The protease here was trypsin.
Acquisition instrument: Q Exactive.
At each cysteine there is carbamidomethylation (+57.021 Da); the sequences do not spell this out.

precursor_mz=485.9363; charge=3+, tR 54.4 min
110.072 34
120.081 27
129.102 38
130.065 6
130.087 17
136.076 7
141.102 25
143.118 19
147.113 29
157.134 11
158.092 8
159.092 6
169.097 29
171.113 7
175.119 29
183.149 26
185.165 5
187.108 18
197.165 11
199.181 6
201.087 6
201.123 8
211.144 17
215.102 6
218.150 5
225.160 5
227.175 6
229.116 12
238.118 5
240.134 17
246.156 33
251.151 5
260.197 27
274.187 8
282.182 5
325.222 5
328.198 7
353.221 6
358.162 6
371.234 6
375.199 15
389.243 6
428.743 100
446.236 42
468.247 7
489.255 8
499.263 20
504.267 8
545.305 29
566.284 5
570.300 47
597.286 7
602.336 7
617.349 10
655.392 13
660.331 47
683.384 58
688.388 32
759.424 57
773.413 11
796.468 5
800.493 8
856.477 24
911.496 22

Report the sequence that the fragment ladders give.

Precursor m/z 485.9363, charge 3+, neutral mass 1454.787 Da.

Stepping through the y ions from the C-terminus, beginning from water plus a proton (19.018):
y1 175.119: +156.101 = R
y2 246.156: +71.037 = A
y3 375.199: +129.043 = E
y4 446.236: +71.037 = A
y5 545.305: +99.069 = V
y6 660.331: +115.026 = D
y7 773.413: +113.082 = L/I
Remainder from the last y ion to MH+: 682.38 = a stretch that the mass alone does not identify

b-ion series, N-terminus onward, starting at 1.007 (a proton):
b 499.263: +498.256 = a stretch that the mass alone does not identify
b 570.300: +71.037 = A
b 683.384: +113.084 = L/I
b 796.468: +113.084 = L/I
b 911.496: +115.028 = D

What the steps support is [498.256 Da]ALLDVAEAR; they leave the rest open. Each L may be isoleucine.

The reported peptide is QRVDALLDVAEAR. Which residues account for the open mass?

QRVD accounts for the 498.256 gap (calc. 498.255).
The peptide's calculated mass is 1454.784 Da.

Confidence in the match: 99%
Assigned peaks: 683.38 -> b6, 660.33 -> y6, 570.30 -> b5, 446.24 -> y4, 246.16 -> y2, 175.12 -> y1, 545.31 -> y5, 911.50 -> b8, 499.26 -> b4, 375.20 -> y3, 655.39 -> a6, 773.41 -> y7, 158.09 -> y1-NH3, 796.47 -> b7
Apparently also in the isolation window: LPAALDELK (2+, m/z 485.29): 147.11 -> y1, 211.14 -> b2, 260.20 -> y2, 282.18 -> b3, 353.22 -> b4, 389.24 -> y3, 504.27 -> y4, 617.35 -> y5, 688.39 -> y6, 759.42 -> y7, 856.48 -> y8